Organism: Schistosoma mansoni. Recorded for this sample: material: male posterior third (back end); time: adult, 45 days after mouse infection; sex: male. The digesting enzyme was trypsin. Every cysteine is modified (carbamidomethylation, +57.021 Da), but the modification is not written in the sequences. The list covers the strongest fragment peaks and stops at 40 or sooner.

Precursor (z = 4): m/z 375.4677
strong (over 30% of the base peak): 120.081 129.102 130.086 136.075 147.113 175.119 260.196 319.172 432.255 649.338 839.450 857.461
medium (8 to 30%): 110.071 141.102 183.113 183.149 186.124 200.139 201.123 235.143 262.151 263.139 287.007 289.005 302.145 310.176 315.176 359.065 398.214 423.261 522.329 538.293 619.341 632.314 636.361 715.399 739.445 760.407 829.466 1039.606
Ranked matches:
1. RPSGFSKIPPIGSR (confidence 0.90)
Mods: none; Elemental formula: C67H111N21O18; Monoisotopic mass: 1497.8416 Da
Peak identities: 120.081 [immonium F]; 319.172 [y3]; 432.255 [y4]; 175.119 [y1]; 632.314 [b6]; 760.407 [b7]; 739.445 [y7]; 262.151 [y2]; 398.214 [b4]; 302.145 [y3-NH3]